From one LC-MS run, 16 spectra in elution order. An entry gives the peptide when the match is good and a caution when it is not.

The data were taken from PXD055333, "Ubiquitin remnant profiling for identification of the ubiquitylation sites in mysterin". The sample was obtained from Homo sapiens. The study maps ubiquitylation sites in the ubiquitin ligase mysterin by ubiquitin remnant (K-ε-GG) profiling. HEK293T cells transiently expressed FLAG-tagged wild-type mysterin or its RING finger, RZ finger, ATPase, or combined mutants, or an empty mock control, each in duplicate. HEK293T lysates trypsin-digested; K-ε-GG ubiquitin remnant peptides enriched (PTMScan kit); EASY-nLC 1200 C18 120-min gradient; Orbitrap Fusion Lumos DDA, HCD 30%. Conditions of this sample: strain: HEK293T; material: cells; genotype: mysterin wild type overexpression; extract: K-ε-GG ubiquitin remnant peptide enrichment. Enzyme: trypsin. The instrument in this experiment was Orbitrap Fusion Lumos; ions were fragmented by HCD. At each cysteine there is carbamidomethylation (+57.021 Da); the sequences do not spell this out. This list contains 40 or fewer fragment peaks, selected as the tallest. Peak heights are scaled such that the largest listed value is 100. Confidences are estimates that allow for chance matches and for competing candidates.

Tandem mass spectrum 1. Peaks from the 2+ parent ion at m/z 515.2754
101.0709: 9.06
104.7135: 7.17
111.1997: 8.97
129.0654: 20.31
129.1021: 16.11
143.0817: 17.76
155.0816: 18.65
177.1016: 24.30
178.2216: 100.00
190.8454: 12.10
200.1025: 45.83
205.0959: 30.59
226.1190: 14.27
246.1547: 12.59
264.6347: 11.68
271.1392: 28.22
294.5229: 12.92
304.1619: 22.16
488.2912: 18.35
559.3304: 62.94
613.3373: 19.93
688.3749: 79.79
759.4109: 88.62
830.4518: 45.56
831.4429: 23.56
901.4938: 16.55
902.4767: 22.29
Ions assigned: y2 (246.1547); y3 (488.2912); y4 (559.3304); y5 (688.3749); y6 (759.4109); y7 (830.4518); y8 (901.4938); b2 (129.0654); b3 (200.1025); b4 (271.1392); a2 (101.0709); internal AA (143.0817)
Best match: GAAAAEAK(+114.04)AR
P(correct): 99%
Mass error: -0.1 ppm
Protein: ATP-binding cassette sub-family F member 1 (ABCF1, Q8NE71)
Observed mass: 1028.536 Da
Specificity: one end was not made by the enzyme

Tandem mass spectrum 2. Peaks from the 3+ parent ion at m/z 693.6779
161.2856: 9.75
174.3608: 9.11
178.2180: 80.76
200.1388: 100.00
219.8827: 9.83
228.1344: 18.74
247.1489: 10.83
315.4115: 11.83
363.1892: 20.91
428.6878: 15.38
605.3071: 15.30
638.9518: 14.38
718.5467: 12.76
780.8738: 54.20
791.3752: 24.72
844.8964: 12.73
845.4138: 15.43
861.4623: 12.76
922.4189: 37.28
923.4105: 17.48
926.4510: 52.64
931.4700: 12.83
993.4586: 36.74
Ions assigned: y3 (363.1892); y5 (605.3071); y7 (791.3752); y8 (922.4189); y9 (993.4586); y13++ (780.8738); y15++ (926.4510); b2 (228.1344); a2 (200.1388)
Best match: NIYKPNNK(+114.04)AMADELSEK
P(correct): 90%
Mass error: +0.8 ppm
Protein: Caveolin-1 (CAV1, Q03135)
Observed mass: 2078.012 Da
Specificity: one end was not made by the enzyme

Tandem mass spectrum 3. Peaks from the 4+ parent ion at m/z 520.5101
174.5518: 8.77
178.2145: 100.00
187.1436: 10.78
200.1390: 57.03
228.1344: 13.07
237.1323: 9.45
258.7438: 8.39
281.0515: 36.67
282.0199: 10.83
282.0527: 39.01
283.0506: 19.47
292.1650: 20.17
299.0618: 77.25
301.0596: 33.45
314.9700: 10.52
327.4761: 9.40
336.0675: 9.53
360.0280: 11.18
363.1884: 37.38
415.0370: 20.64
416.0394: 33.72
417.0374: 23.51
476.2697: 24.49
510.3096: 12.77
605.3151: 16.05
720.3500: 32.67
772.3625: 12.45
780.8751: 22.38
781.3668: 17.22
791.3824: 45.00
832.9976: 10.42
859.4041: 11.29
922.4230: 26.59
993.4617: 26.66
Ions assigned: y3 (363.1884); y4 (476.2697); y5 (605.3151); y6 (720.3500); y7 (791.3824); y8 (922.4230); y9 (993.4617); y13++ (780.8751); b2 (228.1344); y13-NH3++ (772.3625); a2 (200.1390)
Best match: NIYKPNNK(+114.04)AMADELSEK
P(correct): 80%
Other possibilities: NIYK(+114.04)PNNKAMADELSEK - 15%
Positional isomers that this scan does not fully resolve.
Protein: Caveolin-1 (CAV1, Q03135)
Observed mass: 2078.011 Da

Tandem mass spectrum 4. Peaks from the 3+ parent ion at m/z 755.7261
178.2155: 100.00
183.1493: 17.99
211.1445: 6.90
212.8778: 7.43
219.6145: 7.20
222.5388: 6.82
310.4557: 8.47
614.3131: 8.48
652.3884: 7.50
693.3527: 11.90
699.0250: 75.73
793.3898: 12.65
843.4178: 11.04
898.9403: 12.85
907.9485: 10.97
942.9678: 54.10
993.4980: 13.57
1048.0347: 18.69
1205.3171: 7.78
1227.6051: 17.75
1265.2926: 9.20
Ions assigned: y7 (793.3898); y9 (993.4980); y11 (1227.6051); y11++ (614.3131); y14++ (843.4178); y16++ (942.9678); y18++ (1048.0347); y18+++ (699.0250); y15-NH3++ (898.9403)
Best match: AVPIAQK(+114.04)SEPHSLSSEALMR
P(correct): 90%
Mass error: -0.8 ppm
Protein: Diablo IAP-binding mitochondrial protein (DIABLO, Q9NR28)
Observed mass: 2264.156 Da
Specificity: one end was not made by the enzyme

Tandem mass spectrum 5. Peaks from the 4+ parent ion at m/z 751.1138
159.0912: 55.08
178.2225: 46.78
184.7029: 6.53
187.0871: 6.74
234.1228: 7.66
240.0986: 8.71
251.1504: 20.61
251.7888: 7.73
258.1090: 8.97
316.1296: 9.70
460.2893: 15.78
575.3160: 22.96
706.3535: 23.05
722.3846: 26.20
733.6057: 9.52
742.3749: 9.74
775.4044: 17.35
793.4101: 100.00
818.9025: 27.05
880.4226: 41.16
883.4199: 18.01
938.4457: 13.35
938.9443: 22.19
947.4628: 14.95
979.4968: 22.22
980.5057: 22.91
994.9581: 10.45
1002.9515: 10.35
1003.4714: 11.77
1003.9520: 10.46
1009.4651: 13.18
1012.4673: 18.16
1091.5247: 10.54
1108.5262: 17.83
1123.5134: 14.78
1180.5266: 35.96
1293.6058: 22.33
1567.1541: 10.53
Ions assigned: y3 (460.2893); y4 (575.3160); y5 (706.3535); y7 (880.4226); y8 (1009.4651); y9 (1123.5134); y10 (1180.5266); y11 (1293.6058); y13++ (818.9025); y14++ (883.4199); y15++ (947.4628); b2 (251.1504); b6 (722.3846); b7 (793.4101); b8 (979.4968); b9 (1108.5262); y15-H2O++ (938.4457); y15-NH3++ (938.9443); y16-H2O++ (1002.9515); y16-NH3++ (1003.4714); b7-H2O (775.4044); b9-NH3 (1091.5247); internal EQ-H2O (240.0986); internal EQ (258.1090); internal WE (316.1296); imm W (159.0912); b8 isotope (980.5057)
Best match: LHTIEQAWEQETK(+114.04)LGNESSMDK(+114.04)AK
P(correct): 85%
Other possibilities: other - 15%
Mass error: +0.5 ppm
Protein: Centrosomal protein of 290 kDa (CEP290, O15078)
Observed mass: 3000.426 Da

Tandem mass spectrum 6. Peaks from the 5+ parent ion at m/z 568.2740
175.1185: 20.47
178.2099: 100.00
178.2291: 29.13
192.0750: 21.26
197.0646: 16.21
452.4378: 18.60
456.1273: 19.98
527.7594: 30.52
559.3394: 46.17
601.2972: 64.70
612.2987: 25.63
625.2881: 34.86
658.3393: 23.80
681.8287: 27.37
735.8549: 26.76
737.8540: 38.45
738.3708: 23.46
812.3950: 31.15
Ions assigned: y1 (175.1185); y4 (612.2987); y7++ (527.7594); y8++ (601.2972); y10++ (737.8540); b11++ (625.2881); b12++ (681.8287)
Best match: AHMESDKHLEALCLFK(+114.04)AEHWNR picked at isotope +1
P(correct): 90%
Protein: Nuclear pore complex protein Nup98-Nup96 (NUP98, P52948)
Observed mass: 2836.334 Da (M+1 peak)

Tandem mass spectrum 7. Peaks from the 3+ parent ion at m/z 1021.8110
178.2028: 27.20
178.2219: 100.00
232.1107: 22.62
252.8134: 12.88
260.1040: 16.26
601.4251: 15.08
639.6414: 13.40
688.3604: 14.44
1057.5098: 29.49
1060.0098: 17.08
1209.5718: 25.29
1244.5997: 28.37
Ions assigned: y9 (1057.5098); y21++ (1244.5997); b2 (260.1040); a2 (232.1107)
Best match: CVVSEAGKALDMSYDHK(+114.04)PEDEVELAR picked at isotope +1
P(correct): 40%
Other possibilities: CVVSEAGK(+114.04)ALDMSYDHKPEDEVELAR picked at isotope +1 - 20%; other - 40%
Positional isomers that this scan does not fully resolve.
Observed mass: 3062.411 Da (M+1 peak)

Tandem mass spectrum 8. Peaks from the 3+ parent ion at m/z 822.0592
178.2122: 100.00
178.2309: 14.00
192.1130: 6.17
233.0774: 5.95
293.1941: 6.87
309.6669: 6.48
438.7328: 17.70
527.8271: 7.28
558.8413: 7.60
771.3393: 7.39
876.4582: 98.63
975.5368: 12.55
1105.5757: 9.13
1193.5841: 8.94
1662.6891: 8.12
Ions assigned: y7 (876.4582); y7++ (438.7328); y8 (975.5368)
Best match: TPAQECK(+114.04)PADFEVPETFLNR picked at isotope +1
P(correct): 60%
Other possibilities: other - 40%
Observed mass: 2463.156 Da (M+1 peak)

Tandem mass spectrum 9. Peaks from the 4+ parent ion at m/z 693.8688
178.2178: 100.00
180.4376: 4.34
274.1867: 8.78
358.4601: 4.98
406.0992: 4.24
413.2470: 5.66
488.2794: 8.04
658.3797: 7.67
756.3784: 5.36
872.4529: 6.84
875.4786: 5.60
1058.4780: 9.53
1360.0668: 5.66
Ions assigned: y2 (274.1867); y4 (488.2794); y6 (658.3797); y15-H2O++ (872.4529)
Best match: SAPELK(+114.04)TGISDVFAK(+114.04)NDLAVVDVR
P(correct): 25%
Other possibilities: other - 75%
Observed mass: 2771.446 Da

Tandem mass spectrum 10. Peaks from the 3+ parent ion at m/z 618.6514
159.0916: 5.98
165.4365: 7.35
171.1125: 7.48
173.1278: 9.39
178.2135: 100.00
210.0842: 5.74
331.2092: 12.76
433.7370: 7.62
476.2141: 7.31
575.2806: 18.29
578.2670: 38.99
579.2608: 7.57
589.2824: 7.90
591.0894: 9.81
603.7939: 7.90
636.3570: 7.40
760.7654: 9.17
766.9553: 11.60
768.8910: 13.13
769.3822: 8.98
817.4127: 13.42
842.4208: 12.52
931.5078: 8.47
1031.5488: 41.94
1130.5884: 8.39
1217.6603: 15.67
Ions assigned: y3 (331.2092); y5 (575.2806); y6 (817.4127); y8 (1031.5488); y10 (1217.6603); y13++ (768.8910); y14++ (842.4208); b2 (171.1125)
Best match: GIFN(+0.98)GFSVTLK(+114.04)EDGVR
P(correct): 85%
Other possibilities: other - 15%
Mass error: +0.2 ppm
Protein: Solute carrier family 25 member 3 (SLC25A3, Q00325)
Observed mass: 1852.932 Da

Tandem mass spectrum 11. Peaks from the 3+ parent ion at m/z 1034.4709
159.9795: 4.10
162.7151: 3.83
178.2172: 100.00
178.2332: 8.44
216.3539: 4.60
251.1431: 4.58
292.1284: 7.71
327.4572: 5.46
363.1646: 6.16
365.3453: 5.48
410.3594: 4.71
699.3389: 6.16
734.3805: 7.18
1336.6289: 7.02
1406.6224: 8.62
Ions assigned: y4 (734.3805); y10 (1336.6289); b2 (292.1284); b3 (363.1646); y11-NH3 (1406.6224)
Best match: YQAEINDLENLGEMGSGTCGQVWK(+114.04)MR picked at isotope +1
P(correct): 60%
Other possibilities: other - 40%
Observed mass: 3100.391 Da (M+1 peak)

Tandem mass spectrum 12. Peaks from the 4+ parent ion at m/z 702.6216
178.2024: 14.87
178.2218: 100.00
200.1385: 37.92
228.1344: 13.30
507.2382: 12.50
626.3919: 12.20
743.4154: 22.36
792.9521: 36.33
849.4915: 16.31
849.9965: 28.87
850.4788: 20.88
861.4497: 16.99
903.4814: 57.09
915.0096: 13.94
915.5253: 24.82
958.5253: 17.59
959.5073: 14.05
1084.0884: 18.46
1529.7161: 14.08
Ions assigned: y5 (507.2382); y9 (903.4814); y14++ (743.4154); y15++ (792.9521); y16++ (849.4915); y17++ (915.0096); y18++ (958.5253); b2 (228.1344); a2 (200.1385); y16++ isotope (849.9965)
Best match: NLN(+0.98)GK(+114.04)SYSMIVNNLLKPISVEGSSK
P(correct): 85%
Other possibilities: other - 15%
Mass error: +1.4 ppm
Protein: Calcyclin-binding protein (CACYBP, Q9HB71)
Observed mass: 2806.457 Da

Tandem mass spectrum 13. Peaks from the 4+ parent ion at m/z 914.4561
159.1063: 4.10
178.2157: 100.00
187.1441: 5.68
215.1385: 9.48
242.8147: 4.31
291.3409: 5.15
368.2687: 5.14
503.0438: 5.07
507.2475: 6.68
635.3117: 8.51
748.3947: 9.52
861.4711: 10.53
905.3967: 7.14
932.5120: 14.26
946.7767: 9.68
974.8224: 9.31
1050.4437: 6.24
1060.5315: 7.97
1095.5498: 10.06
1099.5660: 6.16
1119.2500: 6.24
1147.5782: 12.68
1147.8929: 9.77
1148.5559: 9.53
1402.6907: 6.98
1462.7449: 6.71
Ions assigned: y5 (507.2475); y6 (635.3117); y7 (748.3947); y8 (861.4711); y9 (932.5120); y25+++ (974.8224); b2 (215.1385); a2 (187.1441)
Best match: ITSGPFEPDLYKSEMEVQDAELK(+114.04)ALLQSSASR picked at isotope +1
P(correct): 40%
Other possibilities: ITSGPFEPDLYK(+114.04)SEMEVQDAELKALLQSSASR picked at isotope +1 - 15%; other - 45%
Positional isomers that this scan does not fully resolve.
Observed mass: 3653.795 Da (M+1 peak)

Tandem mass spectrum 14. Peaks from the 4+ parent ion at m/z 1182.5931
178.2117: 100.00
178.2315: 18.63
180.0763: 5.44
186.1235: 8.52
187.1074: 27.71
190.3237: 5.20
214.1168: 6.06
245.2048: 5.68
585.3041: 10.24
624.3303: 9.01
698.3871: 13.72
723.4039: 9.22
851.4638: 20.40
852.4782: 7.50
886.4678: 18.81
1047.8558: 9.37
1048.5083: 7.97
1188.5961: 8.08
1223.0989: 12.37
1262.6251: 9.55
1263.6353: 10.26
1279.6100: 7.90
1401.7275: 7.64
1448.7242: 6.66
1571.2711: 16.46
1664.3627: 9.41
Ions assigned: no assignments
Best match: unknown
Observed mass: 4726.343 Da

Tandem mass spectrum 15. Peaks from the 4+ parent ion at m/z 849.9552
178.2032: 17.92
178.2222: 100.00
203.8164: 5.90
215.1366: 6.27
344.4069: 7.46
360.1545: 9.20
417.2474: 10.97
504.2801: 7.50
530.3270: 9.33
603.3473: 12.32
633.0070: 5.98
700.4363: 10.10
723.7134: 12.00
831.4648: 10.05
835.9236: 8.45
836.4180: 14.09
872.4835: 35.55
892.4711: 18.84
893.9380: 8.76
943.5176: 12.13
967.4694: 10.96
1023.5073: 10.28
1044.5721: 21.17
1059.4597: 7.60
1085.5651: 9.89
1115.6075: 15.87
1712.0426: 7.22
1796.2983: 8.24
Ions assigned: y3 (417.2474); y4 (530.3270); y6 (700.4363); y8 (872.4835); y9 (943.5176); y10 (1044.5721); y11 (1115.6075); b15++ (835.9236); b16++ (892.4711); b17+++ (633.0070); b20+++ (723.7134); b15++ isotope (836.4180)
Best match: K(+114.04)AAIISAEGDSK(+114.04)AAELIANSLATAGDGLIELR
P(correct): 30%
Other possibilities: other - 70%
Observed mass: 3395.792 Da

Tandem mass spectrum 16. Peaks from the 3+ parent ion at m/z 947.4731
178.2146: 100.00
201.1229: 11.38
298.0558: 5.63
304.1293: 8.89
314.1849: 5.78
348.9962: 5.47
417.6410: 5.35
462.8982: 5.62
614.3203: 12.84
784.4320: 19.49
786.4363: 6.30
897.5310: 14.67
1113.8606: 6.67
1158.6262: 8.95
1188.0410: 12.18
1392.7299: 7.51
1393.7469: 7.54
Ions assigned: y5 (614.3203); y7 (784.4320); y10 (1158.6262); y12 (1392.7299); b2 (201.1229)
Best match: TVVN(+0.98)GK(+114.04)ECINFASFNFLGLLDNPR
P(correct): 75%
Other possibilities: TVVNGK(+114.04)ECIN(+0.98)FASFNFLGLLDNPR - 15%
Protein: Serine palmitoyltransferase 1 (SPTLC1, O15269)
Observed mass: 2839.397 Da